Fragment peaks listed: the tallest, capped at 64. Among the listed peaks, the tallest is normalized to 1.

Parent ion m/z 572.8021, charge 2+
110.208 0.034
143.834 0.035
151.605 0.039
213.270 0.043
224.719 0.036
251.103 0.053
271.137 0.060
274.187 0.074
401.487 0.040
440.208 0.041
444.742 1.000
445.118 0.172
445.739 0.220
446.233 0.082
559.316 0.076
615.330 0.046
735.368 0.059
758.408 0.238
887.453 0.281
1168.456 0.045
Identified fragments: 274.187 is y2 | 446.233 is y4 | 559.316 is y5 | 758.408 is y7 | 887.453 is y8 | 440.208 is b5-H2O
Interpretation: SGIEAQLGDVR
Match probability: 0.99
Runners-up: n/a
Formula: C47H81N15O18
Calculated mass: 1143.5884 Da
Share of listed intensity explained: 30%
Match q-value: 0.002
Protein: Keratin, type I cytoskeletal 19 (KRT19, P08727)
Residues: 343-353
Organism: Homo sapiens
Cleavage: one end was not made by the enzyme

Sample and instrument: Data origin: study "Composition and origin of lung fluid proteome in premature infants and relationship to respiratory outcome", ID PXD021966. Sample species: Homo sapiens. The sample: material: tracheal aspirate; clinical group: intubated premature infant with lung injury. Protein digestion was performed with trypsin. The fragmentation method was HCD, and the measurements were made on Q Exactive.